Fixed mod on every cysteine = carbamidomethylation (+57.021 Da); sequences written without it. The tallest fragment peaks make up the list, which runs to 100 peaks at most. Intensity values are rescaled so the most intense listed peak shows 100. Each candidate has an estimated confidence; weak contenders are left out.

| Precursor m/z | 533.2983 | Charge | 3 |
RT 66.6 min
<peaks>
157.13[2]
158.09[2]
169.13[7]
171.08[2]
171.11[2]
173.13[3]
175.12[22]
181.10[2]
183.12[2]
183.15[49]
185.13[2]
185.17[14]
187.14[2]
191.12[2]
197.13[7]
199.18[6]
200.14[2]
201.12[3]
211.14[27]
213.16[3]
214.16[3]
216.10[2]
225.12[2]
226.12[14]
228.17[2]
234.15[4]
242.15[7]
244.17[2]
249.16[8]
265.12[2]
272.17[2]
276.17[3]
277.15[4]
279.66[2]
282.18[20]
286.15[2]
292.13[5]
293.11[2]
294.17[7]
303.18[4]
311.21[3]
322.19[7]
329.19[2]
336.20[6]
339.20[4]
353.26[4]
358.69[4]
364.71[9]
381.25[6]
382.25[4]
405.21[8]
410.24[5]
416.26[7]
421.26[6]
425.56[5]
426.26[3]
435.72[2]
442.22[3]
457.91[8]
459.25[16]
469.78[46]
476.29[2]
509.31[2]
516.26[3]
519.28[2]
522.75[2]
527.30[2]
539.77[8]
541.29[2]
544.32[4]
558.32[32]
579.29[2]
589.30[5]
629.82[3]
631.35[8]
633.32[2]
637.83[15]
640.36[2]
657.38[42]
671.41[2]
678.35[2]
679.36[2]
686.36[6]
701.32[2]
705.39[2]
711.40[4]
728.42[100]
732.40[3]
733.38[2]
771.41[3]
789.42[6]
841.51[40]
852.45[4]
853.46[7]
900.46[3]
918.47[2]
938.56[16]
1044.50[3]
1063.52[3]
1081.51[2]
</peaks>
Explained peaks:
175.12	y1
272.17	y2
336.20	y6++
539.77	y9++
589.30	y10++
637.83	y11++
425.56	y11+++
686.36	y12++
457.91	y12+++
158.09	y1-NH3
199.18	a2
527.30	prec-H2O+++
ID: LLPPVYEDGVSRPR, strong
Elemental formula: C72H116N20O21 | Calculated mass: 1596.8624 Da | Matched intensity: 11% | Bonds covered: 7 of 13 | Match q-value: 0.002 | Protein match: Peroxidase (A0A8R2GCZ5) | Location: 705-718 | Organism: Bombyx mori | Observed mass: 1596.873 Da

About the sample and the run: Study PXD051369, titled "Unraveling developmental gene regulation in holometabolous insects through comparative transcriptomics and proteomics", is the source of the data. The sample is from Bombyx mori. The sample: material: whole animal; time: pupa, day 3 post-pupation; stage: pupa. Proteolysis was carried out with trypsin. The measurements used Orbitrap Exploris 480 as the mass spectrometer and HCD for fragmentation.